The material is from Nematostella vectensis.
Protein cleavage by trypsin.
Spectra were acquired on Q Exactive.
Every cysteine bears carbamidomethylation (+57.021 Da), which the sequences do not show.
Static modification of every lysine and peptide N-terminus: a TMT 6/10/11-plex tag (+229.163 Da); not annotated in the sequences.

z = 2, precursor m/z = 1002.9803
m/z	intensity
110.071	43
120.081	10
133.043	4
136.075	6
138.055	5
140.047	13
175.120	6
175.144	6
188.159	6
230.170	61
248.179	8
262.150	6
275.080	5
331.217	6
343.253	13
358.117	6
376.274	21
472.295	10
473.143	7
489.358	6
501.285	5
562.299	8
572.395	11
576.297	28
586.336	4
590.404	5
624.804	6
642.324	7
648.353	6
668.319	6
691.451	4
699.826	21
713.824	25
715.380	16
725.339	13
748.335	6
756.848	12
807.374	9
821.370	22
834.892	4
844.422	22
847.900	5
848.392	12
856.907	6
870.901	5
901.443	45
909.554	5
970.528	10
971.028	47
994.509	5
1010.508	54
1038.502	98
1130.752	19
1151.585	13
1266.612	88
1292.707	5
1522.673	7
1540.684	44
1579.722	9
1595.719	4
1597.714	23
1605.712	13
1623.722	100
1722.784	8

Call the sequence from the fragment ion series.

Precursor neutral mass is 2003.946 Da (m/z 1002.9803, charge state 2+).

b ladder (N-terminus first), start = proton (1.007):
b1 343.253: +342.246 = L/I with the terminal +229.16
b2 472.295: +129.042 = E
b 586.336: +114.041 = a mass that would fit N, or G + G
b 715.380: +129.044 = E
b 844.422: +129.042 = E
b 901.443: +57.021 = G
b 1038.502: +137.059 = H
b 1151.585: +113.083 = L/I
b 1266.612: +115.027 = D
b 1540.684: +274.072 = a gap (could be C(+57.02) + N, in either order)
Whole peptide (MH+, less water) minus the last b ion: 446.26 = residues not identified by this step

From these steps alone: LE[114.041 Da]EEGHLD[274.072 Da][446.26 Da]. Each L may be isoleucine.

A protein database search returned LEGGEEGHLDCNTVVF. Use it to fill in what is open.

GG accounts for the 114.041 gap (calc. 114.043).
C(cam)N accounts for the 274.072 gap (calc. 274.074).
TVVF accounts for the 446.26 gap (calc. 446.253).
Whole peptide: calculated 2003.946 Da, measured 2003.946.

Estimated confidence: secure
Ion assignments:
- b1, 343.25
- b2, 472.30
- b4, 586.34
- b5, 715.38
- b6, 844.42
- b7, 901.44
- b8, 1038.50
- b9, 1151.59
- b9²⁺, 576.30
- b10, 1266.61
- b11²⁺, 713.82
- b12, 1540.68
- b13²⁺, 821.37
- b14²⁺, 870.90
- b10-H2O²⁺, 624.80
- b12-H2O, 1522.67
- b13-H2O, 1623.72
- b14-H2O, 1722.78
- a8, 1010.51
- internal-CN, 275.08
- immonium H, 110.07
- immonium F, 120.08
- immonium C(cam), 133.04
- tag ion, 230.17